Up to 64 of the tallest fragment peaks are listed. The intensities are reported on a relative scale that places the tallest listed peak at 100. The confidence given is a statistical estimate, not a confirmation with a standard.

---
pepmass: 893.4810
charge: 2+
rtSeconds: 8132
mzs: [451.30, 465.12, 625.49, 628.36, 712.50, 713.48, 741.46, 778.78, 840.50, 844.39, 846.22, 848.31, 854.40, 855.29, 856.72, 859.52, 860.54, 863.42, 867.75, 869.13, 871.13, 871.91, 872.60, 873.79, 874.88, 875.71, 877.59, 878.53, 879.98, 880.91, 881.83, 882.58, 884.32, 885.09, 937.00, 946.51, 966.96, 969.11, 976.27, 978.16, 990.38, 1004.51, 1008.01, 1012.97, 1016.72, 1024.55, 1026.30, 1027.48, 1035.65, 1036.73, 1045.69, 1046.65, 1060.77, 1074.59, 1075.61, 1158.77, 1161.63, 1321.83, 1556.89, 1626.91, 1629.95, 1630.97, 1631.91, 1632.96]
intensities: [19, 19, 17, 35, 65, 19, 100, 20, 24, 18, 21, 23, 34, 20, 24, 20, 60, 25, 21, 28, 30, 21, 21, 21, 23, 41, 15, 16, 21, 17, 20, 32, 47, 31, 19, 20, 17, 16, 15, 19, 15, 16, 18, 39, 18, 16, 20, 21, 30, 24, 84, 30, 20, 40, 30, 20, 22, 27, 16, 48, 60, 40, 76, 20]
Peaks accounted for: 451.30 is y1, 625.49 is y3, 712.50 is y4, 1045.69 is y6, 1158.77 is y7, 1321.83 is y8, 628.36 is b2, 741.46 is b3, 1074.59 is b5, 1161.63 is b6, 884.32 is precursor-H2O++, 1046.65 is y6 isotope, 1075.61 is b5 isotope
Putative IDs:
1. (+304.21)-C(+57.02)YLFWSSSK(+304.21): 98%
Elemental formula: C71[13C]14H126N14[15N]4O21S
Calculated monoisotopic mass: 1784.9417 Da
Bond coverage: 6 of 8
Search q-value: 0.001

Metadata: This sample is of Homo sapiens origin. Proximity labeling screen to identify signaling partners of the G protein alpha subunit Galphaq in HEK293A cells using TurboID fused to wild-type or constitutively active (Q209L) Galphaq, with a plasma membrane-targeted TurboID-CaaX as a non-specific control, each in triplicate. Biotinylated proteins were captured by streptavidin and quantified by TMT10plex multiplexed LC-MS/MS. Sample details: strain: HEK293A; material: cells; extract: streptavidin pulldown of biotinylated proteins; multiplexed conditions: Galphaq(Q209L)-TurboID, Galphaq(wild type)-TurboID, TurboID-CaaX control. Proteins were cut into peptides with trypsin. Acquisition: CID on Orbitrap Fusion. The fragment scans are low resolution (about ±0.5 m/z).